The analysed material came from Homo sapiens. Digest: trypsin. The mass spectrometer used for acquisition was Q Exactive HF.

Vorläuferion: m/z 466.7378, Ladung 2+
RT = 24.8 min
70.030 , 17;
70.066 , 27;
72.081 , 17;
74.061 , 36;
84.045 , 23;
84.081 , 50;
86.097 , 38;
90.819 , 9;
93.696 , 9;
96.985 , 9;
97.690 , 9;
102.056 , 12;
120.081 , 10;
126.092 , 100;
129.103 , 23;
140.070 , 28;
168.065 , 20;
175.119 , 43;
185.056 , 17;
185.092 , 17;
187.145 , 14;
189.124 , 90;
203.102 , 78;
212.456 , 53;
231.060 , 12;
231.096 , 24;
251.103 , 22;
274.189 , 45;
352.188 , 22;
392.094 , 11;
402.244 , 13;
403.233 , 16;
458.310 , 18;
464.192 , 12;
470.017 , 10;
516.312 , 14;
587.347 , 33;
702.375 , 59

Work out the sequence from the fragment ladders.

The precursor at m/z 466.7378 with charge 2+ has a neutral mass of 931.461 Da.

Reading the y ions from the C-terminus, with water plus a proton (19.018) as the start:
y1 175.119: +156.101 = R
y2 274.189: +99.070 = V
y3 403.233: +129.044 = E
y4 516.312: +113.079 = L/I
y5 587.347: +71.035 = A
y6 702.375: +115.028 = D
Gap between the last y ion and the whole peptide (MH+): 230.09 = a gap that may be E + T, or M + V (this step gives no order)

Together the steps give <230.09>DALEVR, with each open stretch written as its mass. Leu and Ile weigh the same, so both are written L.

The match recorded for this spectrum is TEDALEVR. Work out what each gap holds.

TE accounts for the 230.09 gap (calc. 230.090).
Calculated mass 931.461 Da; observed 931.461 Da.

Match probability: 99%
Annotated peaks: imm V = 72.081, a(1) = 74.061, imm E-H2O = 84.045, imm L/I = 86.097, imm E = 102.056, y(1) = 175.119, a(2) = 203.102, b(2) = 231.096, y(2) = 274.189, y(3) = 403.233, y(4) = 516.312, y(5) = 587.347, y(6) = 702.375